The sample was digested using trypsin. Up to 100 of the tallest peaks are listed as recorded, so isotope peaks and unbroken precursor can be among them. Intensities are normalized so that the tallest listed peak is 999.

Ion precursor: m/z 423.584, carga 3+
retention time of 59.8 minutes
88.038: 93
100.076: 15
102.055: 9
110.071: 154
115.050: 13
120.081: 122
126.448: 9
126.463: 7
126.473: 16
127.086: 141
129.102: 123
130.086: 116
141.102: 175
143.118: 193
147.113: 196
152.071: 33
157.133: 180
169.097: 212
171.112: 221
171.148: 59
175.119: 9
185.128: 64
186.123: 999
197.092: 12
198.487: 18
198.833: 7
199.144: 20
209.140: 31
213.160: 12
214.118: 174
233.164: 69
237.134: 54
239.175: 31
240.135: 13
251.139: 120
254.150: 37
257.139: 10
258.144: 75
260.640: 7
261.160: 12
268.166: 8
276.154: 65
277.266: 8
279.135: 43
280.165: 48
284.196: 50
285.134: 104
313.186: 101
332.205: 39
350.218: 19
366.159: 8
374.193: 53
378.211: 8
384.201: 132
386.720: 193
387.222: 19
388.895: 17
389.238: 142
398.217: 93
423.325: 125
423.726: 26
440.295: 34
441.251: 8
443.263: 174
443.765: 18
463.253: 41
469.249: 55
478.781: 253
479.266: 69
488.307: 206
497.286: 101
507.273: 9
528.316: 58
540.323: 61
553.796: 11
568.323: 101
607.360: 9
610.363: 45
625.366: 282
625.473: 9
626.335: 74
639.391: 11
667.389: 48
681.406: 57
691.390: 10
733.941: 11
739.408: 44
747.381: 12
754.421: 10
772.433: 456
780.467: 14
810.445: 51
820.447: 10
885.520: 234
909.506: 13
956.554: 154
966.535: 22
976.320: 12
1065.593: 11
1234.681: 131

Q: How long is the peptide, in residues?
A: Residue count: 11.

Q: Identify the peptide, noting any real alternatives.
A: NVVALFHVLEK
Estimated confidence: 99%

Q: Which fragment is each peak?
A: y1 = 147.11 | y2 = 276.15 | y3 = 389.24 | y4 = 488.31 | y5 = 625.37 | y6 = 772.43 | y6^2 = 386.72 | y7 = 885.52 | y7^2 = 443.26 | y8 = 956.55 | y8^2 = 478.78 | y9^2 = 528.32 | b2 = 214.12 | b3 = 313.19 | y1-H2O = 129.10 | y1-NH3 = 130.09 | y2-H2O = 258.14 | y5-H2O = 607.36 | y6-H2O = 754.42 | y6-NH3^2 = 378.21 | b2-NH3 = 197.09 | a2 = 186.12 | int. VA-CO = 143.12 | int. AL-CO = 157.13 | int. VA = 171.11 | int. VV-CO = 171.15 | int. AL = 185.13 | int. VV = 199.14 | int. HV-CO = 209.14 | int. VL = 213.16 | int. LF-CO = 233.16 | int. HV = 237.13 | int. FH-CO = 257.14 | int. LF = 261.16 | int. VAL = 284.20 | int. FH = 285.13 | int. HVL = 350.22 | int. FHV = 384.20 | int. LFH = 398.22 | int. LFHV = 497.29 | E immonium = 102.06 | H immonium = 110.07 | F immonium = 120.08 | y6^2 13C = 387.22 | y7^2 13C = 443.77

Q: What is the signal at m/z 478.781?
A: The ion y8^2 accounts for m/z 478.781: the last 8 residues (ALFHVLEK), charge 2+.

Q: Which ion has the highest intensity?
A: m/z 186.123 is a2: the first 2 residues (NV), charge 1+, minus CO.